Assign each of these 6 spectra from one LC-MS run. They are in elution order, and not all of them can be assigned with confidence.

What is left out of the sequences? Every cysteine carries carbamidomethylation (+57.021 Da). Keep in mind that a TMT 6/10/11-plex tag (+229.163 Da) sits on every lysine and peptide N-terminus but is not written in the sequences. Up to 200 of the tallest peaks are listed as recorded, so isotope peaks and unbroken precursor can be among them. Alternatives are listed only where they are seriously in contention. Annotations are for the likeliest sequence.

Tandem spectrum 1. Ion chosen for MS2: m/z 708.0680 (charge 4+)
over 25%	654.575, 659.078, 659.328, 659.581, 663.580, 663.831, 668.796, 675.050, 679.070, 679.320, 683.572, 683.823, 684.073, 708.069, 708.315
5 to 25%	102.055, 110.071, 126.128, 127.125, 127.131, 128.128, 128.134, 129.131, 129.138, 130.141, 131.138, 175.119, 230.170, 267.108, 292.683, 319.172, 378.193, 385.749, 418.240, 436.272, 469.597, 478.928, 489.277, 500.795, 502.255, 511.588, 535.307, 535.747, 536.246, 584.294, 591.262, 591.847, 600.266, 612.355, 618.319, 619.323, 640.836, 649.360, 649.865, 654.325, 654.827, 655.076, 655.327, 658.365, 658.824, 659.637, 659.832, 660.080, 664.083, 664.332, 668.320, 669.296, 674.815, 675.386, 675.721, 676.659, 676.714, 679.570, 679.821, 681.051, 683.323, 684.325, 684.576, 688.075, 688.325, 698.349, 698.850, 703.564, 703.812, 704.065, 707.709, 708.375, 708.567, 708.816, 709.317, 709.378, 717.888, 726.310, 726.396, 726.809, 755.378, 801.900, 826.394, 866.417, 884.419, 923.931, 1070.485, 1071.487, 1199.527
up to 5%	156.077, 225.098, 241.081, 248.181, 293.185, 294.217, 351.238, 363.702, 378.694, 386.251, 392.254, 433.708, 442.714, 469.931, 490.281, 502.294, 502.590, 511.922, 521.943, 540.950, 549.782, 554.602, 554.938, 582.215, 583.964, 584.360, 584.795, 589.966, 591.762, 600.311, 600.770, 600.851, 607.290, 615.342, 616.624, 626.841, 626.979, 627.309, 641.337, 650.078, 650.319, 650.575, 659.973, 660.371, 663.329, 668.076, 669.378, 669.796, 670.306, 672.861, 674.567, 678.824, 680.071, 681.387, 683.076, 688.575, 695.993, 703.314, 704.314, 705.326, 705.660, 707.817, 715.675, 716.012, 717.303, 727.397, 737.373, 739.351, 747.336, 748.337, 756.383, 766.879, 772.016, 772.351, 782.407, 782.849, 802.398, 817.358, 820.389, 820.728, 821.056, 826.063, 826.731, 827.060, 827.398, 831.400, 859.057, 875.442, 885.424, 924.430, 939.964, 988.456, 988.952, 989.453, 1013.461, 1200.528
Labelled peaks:
* 175.119 = y1 +R
* 319.172 = y3 +GS
* 418.240 = y4 +V
* 489.277 = y5 +A
* 618.319 = y6 +E
* 755.378 = y7 +H
* 378.193 = y7++
* 884.419 = y8 +E
* 442.714 = y8++
* 1013.461 = y9 +E
* 1070.485 = y10 +G
* 535.747 = y10++
* 1199.527 = y11 +E
* 600.266 = y11++
* 668.796 = y12++ +H
* 726.310 = y13++ +N[+0.9840]
* 782.849 = y14++ +I
* 294.217 = b1++ +K
* 351.238 = b2++ +N
* 549.782 = b5++ +S[+79.9663]TE
* 747.336 = b8++ +S[+79.9663]IN[+0.9840]
* 600.311 = y6-H2O
* 737.373 = y7-H2O
* 866.417 = y8-H2O
* 433.708 = y8-H2O++
* 591.262 = y11-H2O++
* 717.303 = y13-H2O++
* 817.358 = y15-H3PO4++
* 385.749 = b3-H3PO4++
* 436.272 = b4-H3PO4++
* 500.795 = b5-H3PO4++
* 584.294 = b6-H3PO4++
* 640.836 = b7-H3PO4++
* 698.349 = b8-H3PO4++
* 766.879 = b9-H3PO4++
* 831.400 = b10-H3PO4++
* 988.952 = b13-H3PO4++
* 683.572 = p-H3PO4++++
* 703.564 = p-H2O++++
* 703.812 = p-NH3++++
* 708.069 = p++++
* 102.055 = E immonium
* 110.071 = H immonium
* 230.170 = cleaved tag
* 126.128 = tag reporter
* 127.125 = tag reporter
* 127.131 = tag reporter
* 128.128 = tag reporter
* 128.134 = tag reporter
* 129.131 = tag reporter
* 129.138 = tag reporter
* 130.141 = tag reporter
* 131.138 = tag reporter
* 378.694 = y7++ isotope
* 386.251 = b3-H3PO4++ isotope
* 490.281 = y5 isotope
* 536.246 = y10++ isotope
* 584.795 = b6-H3PO4++ isotope
* 591.762 = y11-H2O++ isotope
* 600.770 = y11++ isotope
* 619.323 = y6 isotope
* 641.337 = b7-H3PO4++ isotope
* 669.296 = y12++ isotope
* 669.796 = y12++ 2nd isotope
* 683.823 = p-H3PO4++++ isotope
* 684.073 = p-H3PO4++++ 2nd isotope
* 684.325 = p-H3PO4++++ 3rd isotope
* 698.850 = b8-H3PO4++ isotope
* 704.065 = p-NH3++++ isotope
* 704.314 = p-NH3++++ 2nd isotope
* 708.315 = p++++ isotope
* 708.567 = p++++ 2nd isotope
* 708.816 = p++++ 3rd isotope
* 726.809 = y13++ isotope
* 756.383 = y7 isotope
* 885.424 = y8 isotope
* 989.453 = b13-H3PO4++ isotope
* 1071.487 = y10 isotope
* 1200.528 = y11 isotope
Sequence: KNS[+79.9663]TES[+79.9663]IN[+0.9840]HEGEEHEAVGSR - 90%
Cleavages seen: 16 of 19; Neutral mass: 2828.243 Da; Order not fixed by the main ion series: S3-E5, G18-S19

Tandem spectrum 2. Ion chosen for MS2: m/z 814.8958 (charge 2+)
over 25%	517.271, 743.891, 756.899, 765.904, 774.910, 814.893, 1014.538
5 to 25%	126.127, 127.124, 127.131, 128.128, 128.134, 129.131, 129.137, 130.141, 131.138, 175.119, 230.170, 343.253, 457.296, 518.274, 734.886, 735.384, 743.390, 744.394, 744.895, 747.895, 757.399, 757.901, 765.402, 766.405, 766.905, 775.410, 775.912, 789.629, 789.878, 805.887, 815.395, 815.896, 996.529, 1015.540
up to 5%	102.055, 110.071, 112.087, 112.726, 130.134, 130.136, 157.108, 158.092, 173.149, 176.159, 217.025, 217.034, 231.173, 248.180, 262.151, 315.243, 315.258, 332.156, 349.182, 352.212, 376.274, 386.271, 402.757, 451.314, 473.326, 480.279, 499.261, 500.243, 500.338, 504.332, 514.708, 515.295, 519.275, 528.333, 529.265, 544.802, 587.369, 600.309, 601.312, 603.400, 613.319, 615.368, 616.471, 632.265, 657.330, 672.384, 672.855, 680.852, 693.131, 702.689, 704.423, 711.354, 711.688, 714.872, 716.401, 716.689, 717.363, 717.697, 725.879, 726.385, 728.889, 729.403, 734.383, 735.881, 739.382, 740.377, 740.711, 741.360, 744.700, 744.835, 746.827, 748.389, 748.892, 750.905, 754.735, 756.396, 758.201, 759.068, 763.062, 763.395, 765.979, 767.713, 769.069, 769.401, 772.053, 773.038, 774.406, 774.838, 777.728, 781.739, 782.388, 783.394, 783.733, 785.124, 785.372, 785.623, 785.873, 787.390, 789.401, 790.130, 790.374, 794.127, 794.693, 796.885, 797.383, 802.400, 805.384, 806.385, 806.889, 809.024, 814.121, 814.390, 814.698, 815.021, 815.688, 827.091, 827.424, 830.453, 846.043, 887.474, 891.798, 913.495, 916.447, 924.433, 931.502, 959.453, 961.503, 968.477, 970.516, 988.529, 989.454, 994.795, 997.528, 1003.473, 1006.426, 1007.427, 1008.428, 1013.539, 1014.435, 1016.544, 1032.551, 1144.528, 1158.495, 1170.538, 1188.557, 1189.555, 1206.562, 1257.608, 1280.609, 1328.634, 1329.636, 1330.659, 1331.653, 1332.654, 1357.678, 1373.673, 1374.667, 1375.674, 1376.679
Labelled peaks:
* 175.119 = y1 +R
* 262.151 = y2 +S
* 349.182 = y3 +S
* 517.271 = y5 +PA
* 343.253 = b1 +L
* 457.296 = b2 +N
* 528.333 = b3 +A
* 615.368 = b4 +S
* 672.384 = b5 +G
* 729.403 = b6 +G
* 830.453 = b7 +T
* 931.502 = b8 +T
* 1280.609 = b11 +T[+79.9663]PA
* 157.108 = y1-H2O
* 158.092 = y1-NH3
* 332.156 = y3-NH3
* 499.261 = y5-H2O
* 500.243 = y5-NH3
* 600.309 = y6-H3PO4
* 802.400 = y8-H3PO4
* 916.447 = y10-H3PO4
* 1003.473 = y11-H3PO4
* 1188.557 = y13-H3PO4
* 913.495 = b8-H2O
* 1014.538 = b9-H3PO4
* 315.258 = a1
* 500.338 = a3
* 587.369 = a4
* 765.904 = p-H3PO4++
* 805.887 = p-H2O++
* 814.893 = p++
* 112.087 = R-NH3 immonium
* 230.170 = cleaved tag
* 126.127 = tag reporter
* 127.124 = tag reporter
* 127.131 = tag reporter
* 128.128 = tag reporter
* 128.134 = tag reporter
* 129.131 = tag reporter
* 129.137 = tag reporter
* 130.134 = tag reporter
* 130.136 = tag reporter
* 130.141 = tag reporter
* 131.138 = tag reporter
* 231.173 = cleaved tag isotope
* 518.274 = y5 isotope
* 519.275 = y5 2nd isotope
* 601.312 = y6-H3PO4 isotope
* 766.405 = p-H3PO4++ isotope
* 766.905 = p-H3PO4++ 2nd isotope
* 806.385 = p-H2O++ isotope
* 806.889 = p-H2O++ 2nd isotope
* 815.395 = p++ isotope
* 815.896 = p++ 2nd isotope
* 1015.540 = b9-H3PO4 isotope
* 1016.544 = b9-H3PO4 2nd isotope
* 1189.555 = y13-H3PO4 isotope
Sequence: LNASGGTTT[+79.9663]PASSR - 99%
Cleavages seen: 12 of 13; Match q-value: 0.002; Neutral mass: 1627.777 Da; Order not fixed by the main ion series: P10-A11

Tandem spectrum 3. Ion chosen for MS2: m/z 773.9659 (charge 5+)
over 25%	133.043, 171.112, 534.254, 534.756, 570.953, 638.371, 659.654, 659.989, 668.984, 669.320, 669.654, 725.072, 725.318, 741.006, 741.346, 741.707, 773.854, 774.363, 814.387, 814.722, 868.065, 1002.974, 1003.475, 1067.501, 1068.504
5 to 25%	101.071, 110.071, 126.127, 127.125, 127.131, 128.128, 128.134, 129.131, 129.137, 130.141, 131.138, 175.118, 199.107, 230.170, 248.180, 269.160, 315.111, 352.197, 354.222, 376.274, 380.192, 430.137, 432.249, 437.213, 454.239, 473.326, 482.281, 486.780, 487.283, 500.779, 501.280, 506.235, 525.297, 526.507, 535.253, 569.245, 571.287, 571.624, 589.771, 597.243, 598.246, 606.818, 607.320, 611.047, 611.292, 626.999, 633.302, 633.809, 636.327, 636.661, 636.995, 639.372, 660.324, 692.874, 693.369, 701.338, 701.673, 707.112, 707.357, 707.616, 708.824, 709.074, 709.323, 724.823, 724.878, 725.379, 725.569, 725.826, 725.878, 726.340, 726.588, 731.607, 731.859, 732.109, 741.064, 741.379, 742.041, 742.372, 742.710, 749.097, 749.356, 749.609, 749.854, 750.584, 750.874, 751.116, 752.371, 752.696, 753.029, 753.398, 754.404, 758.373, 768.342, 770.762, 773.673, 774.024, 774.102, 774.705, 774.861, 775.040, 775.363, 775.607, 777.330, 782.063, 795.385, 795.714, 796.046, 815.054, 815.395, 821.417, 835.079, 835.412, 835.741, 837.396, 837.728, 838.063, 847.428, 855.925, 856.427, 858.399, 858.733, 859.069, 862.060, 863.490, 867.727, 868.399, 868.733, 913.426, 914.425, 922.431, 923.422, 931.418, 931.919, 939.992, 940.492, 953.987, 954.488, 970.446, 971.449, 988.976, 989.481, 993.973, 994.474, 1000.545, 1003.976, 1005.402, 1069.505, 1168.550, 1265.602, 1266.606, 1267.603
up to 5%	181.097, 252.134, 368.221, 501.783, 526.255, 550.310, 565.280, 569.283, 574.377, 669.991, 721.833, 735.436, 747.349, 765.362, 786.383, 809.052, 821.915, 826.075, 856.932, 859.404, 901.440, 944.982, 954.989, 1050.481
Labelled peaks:
* 175.118 = y1 +R
* 482.281 = y4 +GHI
* 638.371 = y6 +GV
* 753.398 = y7 +N[+0.9840]
* 913.426 = y8 +C
* 970.446 = y9 +G
* 1067.501 = y10 +P
* 534.254 = y10++
* 1168.550 = y11 +T
* 1265.602 = y12 +P
* 633.302 = y12++
* 931.418 = y18++
* 525.297 = b3 +TGH
* 735.436 = b5 +PL
* 368.221 = b5++
* 863.490 = b6 +Q
* 432.249 = b6++
* 1000.545 = b7 +H
* 500.779 = b7++
* 752.371 = b19+++
* 1050.481 = y10-NH3
* 993.973 = b16-NH3++
* 252.134 = internal PPG
* 315.111 = internal GCP
* 380.192 = internal PPGQ
* 430.137 = internal PGCN[+0.9840]
* 437.213 = internal PPGQG
* 597.243 = internal PPGQGC
* 101.071 = Q immonium
* 110.071 = H immonium
* 133.043 = C(cam) immonium
* 230.170 = cleaved tag
* 126.127 = tag reporter
* 127.125 = tag reporter
* 127.131 = tag reporter
* 128.128 = tag reporter
* 128.134 = tag reporter
* 129.131 = tag reporter
* 129.137 = tag reporter
* 130.141 = tag reporter
* 131.138 = tag reporter
* 501.280 = b7++ isotope
* 501.783 = b7++ 2nd isotope
* 534.756 = y10++ isotope
* 535.253 = y10++ 2nd isotope
* 598.246 = internal PPGQGC isotope
* 633.809 = y12++ isotope
* 639.372 = y6 isotope
* 754.404 = y7 isotope
* 914.425 = y8 isotope
* 931.919 = y18++ isotope
* 971.449 = y9 isotope
* 994.474 = b16-NH3++ isotope
* 1068.504 = y10 isotope
* 1069.505 = y10 2nd isotope
* 1266.606 = y12 isotope
* 1267.603 = y12 2nd isotope
Sequence: TGHPLQHPNGT[+79.9663]RDSPVPPGQGCPTPGCN[+0.9840]GVGHIR as its M+1 isotope - 75%
Neutral mass: 3864.793 Da (M+1 peak)

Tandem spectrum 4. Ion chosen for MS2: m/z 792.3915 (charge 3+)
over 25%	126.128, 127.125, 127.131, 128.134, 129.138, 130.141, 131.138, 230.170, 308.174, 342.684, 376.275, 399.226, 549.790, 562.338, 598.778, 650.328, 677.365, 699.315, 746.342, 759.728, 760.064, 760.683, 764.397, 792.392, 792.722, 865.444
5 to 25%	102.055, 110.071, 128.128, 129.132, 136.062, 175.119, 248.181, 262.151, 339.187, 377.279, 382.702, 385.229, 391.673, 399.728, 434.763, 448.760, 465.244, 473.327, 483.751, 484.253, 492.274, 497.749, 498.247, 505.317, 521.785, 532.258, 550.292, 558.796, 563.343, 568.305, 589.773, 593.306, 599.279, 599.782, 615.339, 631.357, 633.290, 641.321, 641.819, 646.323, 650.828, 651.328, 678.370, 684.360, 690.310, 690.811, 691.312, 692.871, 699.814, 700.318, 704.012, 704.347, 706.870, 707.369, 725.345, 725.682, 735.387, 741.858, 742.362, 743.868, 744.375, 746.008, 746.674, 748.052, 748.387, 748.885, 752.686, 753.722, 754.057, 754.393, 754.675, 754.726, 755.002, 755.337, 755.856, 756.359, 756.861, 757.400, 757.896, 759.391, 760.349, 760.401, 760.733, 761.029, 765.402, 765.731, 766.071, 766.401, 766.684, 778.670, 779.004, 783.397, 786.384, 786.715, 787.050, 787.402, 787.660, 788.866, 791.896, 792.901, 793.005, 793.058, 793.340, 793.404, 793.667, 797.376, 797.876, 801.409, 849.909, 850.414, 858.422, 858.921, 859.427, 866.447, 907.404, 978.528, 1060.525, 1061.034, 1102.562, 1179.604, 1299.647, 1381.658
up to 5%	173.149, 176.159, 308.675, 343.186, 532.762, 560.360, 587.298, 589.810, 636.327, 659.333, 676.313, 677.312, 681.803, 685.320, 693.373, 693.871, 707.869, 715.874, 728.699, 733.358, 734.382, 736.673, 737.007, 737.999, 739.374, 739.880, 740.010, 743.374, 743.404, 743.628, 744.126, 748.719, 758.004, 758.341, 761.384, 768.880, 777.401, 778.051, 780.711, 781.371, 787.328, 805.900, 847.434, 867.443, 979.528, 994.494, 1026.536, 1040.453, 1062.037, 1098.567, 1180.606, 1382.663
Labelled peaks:
* 376.275 = y1 +K
* 505.317 = y2 +E
* 562.338 = y3 +G
* 677.365 = y4 +N[+0.9840]
* 339.187 = y4++
* 764.397 = y5 +S
* 382.702 = y5++
* 865.444 = y6 +T
* 978.528 = y7 +L
* 1179.604 = y9 +SN
* 1381.658 = y11 +SD
* 615.339 = b3 +NRD
* 308.174 = b3++
* 391.673 = b4++ +S[+79.9663]
* 994.494 = b6 +LV
* 497.749 = b6++
* 598.778 = b8++ +SD
* 699.315 = b10++ +SN
* 755.856 = b11++ +L
* 907.404 = b14++ +TSN[+0.9840]
* 847.434 = y6-H2O
* 684.360 = b4-H3PO4
* 342.684 = b4-H3PO4++
* 399.226 = b5-H3PO4++
* 448.760 = b6-H3PO4++
* 492.274 = b7-H3PO4++
* 532.258 = b7-H2O++
* 1098.567 = b8-H3PO4
* 549.790 = b8-H3PO4++
* 589.773 = b8-H2O++
* 593.306 = b9-H3PO4++
* 633.290 = b9-H2O++
* 1299.647 = b10-H3PO4
* 650.328 = b10-H3PO4++
* 690.310 = b10-H2O++
* 706.870 = b11-H3PO4++
* 797.376 = b12-H2O++
* 858.422 = b14-H3PO4++
* 759.728 = p-H3PO4+++
* 786.384 = p-H2O+++
* 786.715 = p-NH3+++
* 102.055 = E immonium
* 230.170 = cleaved tag
* 126.128 = tag reporter
* 127.125 = tag reporter
* 127.131 = tag reporter
* 128.128 = tag reporter
* 128.134 = tag reporter
* 129.132 = tag reporter
* 129.138 = tag reporter
* 130.141 = tag reporter
* 131.138 = tag reporter
* 308.675 = b3++ isotope
* 343.186 = b4-H3PO4++ isotope
* 377.279 = y1 isotope
* 399.728 = b5-H3PO4++ isotope
* 498.247 = b6++ isotope
* 532.762 = b7-H2O++ isotope
* 550.292 = b8-H3PO4++ isotope
* 563.343 = y3 isotope
* 599.279 = b8++ isotope
* 599.782 = b8++ 2nd isotope
* 650.828 = b10-H3PO4++ isotope
* 651.328 = b10-H3PO4++ 2nd isotope
* 678.370 = y4 isotope
* 690.811 = b10-H2O++ isotope
* 691.312 = b10-H2O++ 2nd isotope
* 699.814 = b10++ isotope
* 700.318 = b10++ 2nd isotope
* 707.369 = b11-H3PO4++ isotope
* 707.869 = b11-H3PO4++ 2nd isotope
* 756.359 = b11++ isotope
* 756.861 = b11++ 2nd isotope
* 760.064 = p-H3PO4+++ isotope
* 760.401 = p-H3PO4+++ 2nd isotope
* 760.733 = p-H3PO4+++ 3rd isotope
* 765.402 = y5 isotope
* 766.401 = y5 2nd isotope
* 787.050 = p-NH3+++ isotope
* 797.876 = b12-H2O++ isotope
* 858.921 = b14-H3PO4++ isotope
* 859.427 = b14-H3PO4++ 2nd isotope
* 866.447 = y6 isotope
* 867.443 = y6 2nd isotope
* 979.528 = y7 isotope
* 1180.606 = y9 isotope
* 1382.663 = y11 isotope
Sequence: NRDS[+79.9663]LVSDSNLTSN[+0.9840]GEK - 90%
Cleavages seen: 11 of 16; Neutral mass: 2374.153 Da; Order not fixed by the main ion series: N1-D3, L5-V6, S7-D8, S9-N10

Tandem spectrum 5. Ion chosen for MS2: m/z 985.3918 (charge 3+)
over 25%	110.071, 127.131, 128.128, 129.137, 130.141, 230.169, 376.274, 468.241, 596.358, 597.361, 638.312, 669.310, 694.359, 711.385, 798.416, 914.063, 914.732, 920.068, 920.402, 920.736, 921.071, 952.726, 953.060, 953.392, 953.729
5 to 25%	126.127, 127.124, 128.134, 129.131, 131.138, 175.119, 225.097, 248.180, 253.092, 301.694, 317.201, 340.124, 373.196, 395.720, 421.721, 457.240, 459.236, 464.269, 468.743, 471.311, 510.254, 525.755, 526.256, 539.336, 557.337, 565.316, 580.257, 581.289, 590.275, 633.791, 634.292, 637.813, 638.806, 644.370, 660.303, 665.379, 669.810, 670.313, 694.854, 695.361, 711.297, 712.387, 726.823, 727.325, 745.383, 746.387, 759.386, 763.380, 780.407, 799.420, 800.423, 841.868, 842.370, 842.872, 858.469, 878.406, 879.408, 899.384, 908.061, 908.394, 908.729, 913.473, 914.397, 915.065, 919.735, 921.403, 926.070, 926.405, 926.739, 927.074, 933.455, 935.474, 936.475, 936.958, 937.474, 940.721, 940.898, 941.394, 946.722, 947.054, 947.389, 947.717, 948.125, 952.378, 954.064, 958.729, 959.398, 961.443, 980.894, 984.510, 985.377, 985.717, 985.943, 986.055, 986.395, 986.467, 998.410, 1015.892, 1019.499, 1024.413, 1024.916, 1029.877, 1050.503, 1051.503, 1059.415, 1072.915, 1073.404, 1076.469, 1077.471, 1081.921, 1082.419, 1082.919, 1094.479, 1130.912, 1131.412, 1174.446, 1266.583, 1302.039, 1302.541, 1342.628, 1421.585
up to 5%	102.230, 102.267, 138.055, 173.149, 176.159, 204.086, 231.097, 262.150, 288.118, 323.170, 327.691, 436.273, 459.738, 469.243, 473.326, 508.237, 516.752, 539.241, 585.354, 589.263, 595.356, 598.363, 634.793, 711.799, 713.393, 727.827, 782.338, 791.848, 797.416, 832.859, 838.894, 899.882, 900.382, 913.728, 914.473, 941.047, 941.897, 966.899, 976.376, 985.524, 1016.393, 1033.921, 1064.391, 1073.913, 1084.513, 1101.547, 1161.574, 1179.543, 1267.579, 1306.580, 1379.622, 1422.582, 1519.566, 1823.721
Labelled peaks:
* 376.274 = y1 +K
* 539.336 = y2 +Y
* 596.358 = y3 +G
* 711.385 = y4 +N[+0.9840]
* 798.416 = y5 +S
* 935.474 = y6 +H
* 468.241 = y6++
* 1050.503 = y7 +D
* 525.755 = y7++
* 1179.543 = y8 +E
* 590.275 = y8++
* 1266.583 = y9 +S
* 633.791 = y9++
* 669.310 = y10++ +A
* 726.823 = y11++ +D
* 841.868 = y13++ +TE
* 899.384 = y14++ +D
* 317.201 = b1 +S
* 464.269 = b2 +F
* 565.316 = b3 +T
* 694.359 = b4 +E
* 976.376 = b6 +S[+79.9663]D
* 780.407 = y5-H2O
* 459.236 = y6-H2O++
* 516.752 = y7-H2O++
* 660.303 = y10-H2O++
* 782.338 = y12-H2O++
* 832.859 = y13-H2O++
* 940.898 = y15-H3PO4++
* 998.410 = y16-H3PO4++
* 1081.921 = y17-H3PO4++
* 763.380 = b5-H3PO4
* 878.406 = b6-H3PO4
* 1059.415 = b7-H3PO4
* 1174.446 = b8-H3PO4
* 1519.566 = b11-H3PO4
* 1029.877 = b16-H3PO4++
* 1073.404 = b17-H3PO4++
* 436.273 = a2
* 952.726 = p-H3PO4+++
* 225.097 = internal HS
* 231.097 = internal TE
* 253.092 = internal DH
* 288.118 = internal ASE
* 340.124 = internal DHS
* 110.071 = H immonium
* 230.169 = cleaved tag
* 126.127 = tag reporter
* 127.124 = tag reporter
* 127.131 = tag reporter
* 128.128 = tag reporter
* 128.134 = tag reporter
* 129.131 = tag reporter
* 129.137 = tag reporter
* 130.141 = tag reporter
* 131.138 = tag reporter
* 459.738 = y6-H2O++ isotope
* 468.743 = y6++ isotope
* 469.243 = y6++ 2nd isotope
* 526.256 = y7++ isotope
* 597.361 = y3 isotope
* 598.363 = y3 2nd isotope
* 634.292 = y9++ isotope
* 634.793 = y9++ 2nd isotope
* 669.810 = y10++ isotope
* 670.313 = y10++ 2nd isotope
* 695.361 = b4 isotope
* 712.387 = y4 isotope
* 713.393 = y4 2nd isotope
* 727.325 = y11++ isotope
* 727.827 = y11++ 2nd isotope
* 799.420 = y5 isotope
* 800.423 = y5 2nd isotope
* 842.370 = y13++ isotope
* 842.872 = y13++ 2nd isotope
* 879.408 = b6-H3PO4 isotope
* 899.882 = y14++ isotope
* 900.382 = y14++ 2nd isotope
* 936.475 = y6 isotope
* 941.394 = y15-H3PO4++ isotope
* 941.897 = y15-H3PO4++ 2nd isotope
* 953.060 = p-H3PO4+++ isotope
* 953.392 = p-H3PO4+++ 2nd isotope
* 953.729 = p-H3PO4+++ 3rd isotope
* 1051.503 = y7 isotope
* 1073.913 = b17-H3PO4++ isotope
* 1082.419 = y17-H3PO4++ isotope
* 1082.919 = y17-H3PO4++ 2nd isotope
* 1267.579 = y9 isotope
Sequence: SFTES[+79.9663]DT[+79.9663]DTEDASEDHSN[+0.9840]GYK - 90%
Cleavages seen: 18 of 20; Neutral mass: 2953.154 Da; Order not fixed by the main ion series: S5-D6, T9-E10

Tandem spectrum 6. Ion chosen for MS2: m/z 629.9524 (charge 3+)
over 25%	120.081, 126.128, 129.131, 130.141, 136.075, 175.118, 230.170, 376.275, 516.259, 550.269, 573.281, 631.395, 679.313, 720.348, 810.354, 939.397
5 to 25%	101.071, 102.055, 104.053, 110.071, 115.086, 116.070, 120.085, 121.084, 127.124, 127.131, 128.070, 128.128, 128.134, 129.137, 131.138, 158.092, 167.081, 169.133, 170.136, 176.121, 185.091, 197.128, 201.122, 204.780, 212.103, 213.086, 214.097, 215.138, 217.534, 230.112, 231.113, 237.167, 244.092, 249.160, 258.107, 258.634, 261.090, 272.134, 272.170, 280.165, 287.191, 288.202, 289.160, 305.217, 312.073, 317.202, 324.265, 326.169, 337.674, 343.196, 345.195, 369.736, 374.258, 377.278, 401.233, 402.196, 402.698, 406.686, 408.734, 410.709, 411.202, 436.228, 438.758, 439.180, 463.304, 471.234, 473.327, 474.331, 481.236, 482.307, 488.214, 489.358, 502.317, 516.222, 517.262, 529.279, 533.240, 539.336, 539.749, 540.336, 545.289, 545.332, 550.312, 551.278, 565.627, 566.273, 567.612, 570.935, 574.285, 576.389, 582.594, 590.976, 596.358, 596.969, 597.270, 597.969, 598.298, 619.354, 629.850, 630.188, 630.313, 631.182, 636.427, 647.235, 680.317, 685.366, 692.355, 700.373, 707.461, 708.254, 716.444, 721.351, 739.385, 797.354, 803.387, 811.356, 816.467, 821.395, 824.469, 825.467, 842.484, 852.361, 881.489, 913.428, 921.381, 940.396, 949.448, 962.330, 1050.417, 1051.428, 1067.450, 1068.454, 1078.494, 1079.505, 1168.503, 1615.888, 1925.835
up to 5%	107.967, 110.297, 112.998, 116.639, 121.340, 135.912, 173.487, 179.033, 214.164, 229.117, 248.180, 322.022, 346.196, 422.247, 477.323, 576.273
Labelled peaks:
* 175.118 = y1 +R
* 289.160 = y2 +N
* 436.228 = y3 +F
* 550.269 = y4 +N
* 679.313 = y5 +E
* 810.354 = y6 +M
* 939.397 = y7 +E
* 1067.450 = y8 +Q
* 1168.503 = y9 +T
* 287.191 = b1 +G
* 401.233 = b2 +N
* 516.259 = b3 +N[+0.9840]
* 573.281 = b4 +G
* 720.348 = b5 +F
* 821.395 = b6 +T
* 949.448 = b7 +Q
* 1078.494 = b8 +E
* 158.092 = y1-NH3
* 272.134 = y2-NH3
* 533.240 = y4-NH3
* 921.381 = y7-H2O
* 1050.417 = y8-NH3
* 803.387 = b6-H2O
* 545.289 = a4
* 692.355 = a5
* 212.103 = internal TQ-H2O
* 230.112 = internal TQ
* 244.092 = internal EN
* 258.107 = internal QE
* 261.090 = internal EM
* 101.071 = Q immonium
* 102.055 = E immonium
* 104.053 = M immonium
* 120.081 = F immonium
* 230.170 = cleaved tag
* 126.128 = tag reporter
* 127.124 = tag reporter
* 127.131 = tag reporter
* 128.128 = tag reporter
* 128.134 = tag reporter
* 129.131 = tag reporter
* 129.137 = tag reporter
* 130.141 = tag reporter
* 131.138 = tag reporter
* 121.084 = F immonium isotope
* 176.121 = y1 isotope
* 517.262 = b3 isotope
* 551.278 = y4 isotope
* 574.285 = b4 isotope
* 680.317 = y5 isotope
* 721.351 = b5 isotope
* 811.356 = y6 isotope
* 940.396 = y7 isotope
* 1051.428 = y8-NH3 isotope
* 1068.454 = y8 isotope
* 1079.505 = b8 isotope
Sequence: GNN[+0.9840]GFTQEMENFNR - 99%
Cleavages seen: 13 of 13; Neutral mass: 1886.835 Da; Order not fixed by the main ion series: none

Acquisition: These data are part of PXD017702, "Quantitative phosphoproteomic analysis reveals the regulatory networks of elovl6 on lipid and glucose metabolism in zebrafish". Species of origin: Danio rerio. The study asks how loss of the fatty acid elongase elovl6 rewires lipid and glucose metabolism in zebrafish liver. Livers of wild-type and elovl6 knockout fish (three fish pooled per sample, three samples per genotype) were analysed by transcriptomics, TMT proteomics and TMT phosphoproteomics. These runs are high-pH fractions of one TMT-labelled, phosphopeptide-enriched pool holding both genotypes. Recorded for this sample: material: liver; extract: IMAC phosphopeptide enrichment; tmt mix: wild type and elovl6 knockout livers. The enzyme used for digestion was trypsin. Fragment spectra were generated by HCD and measured on Q Exactive Plus.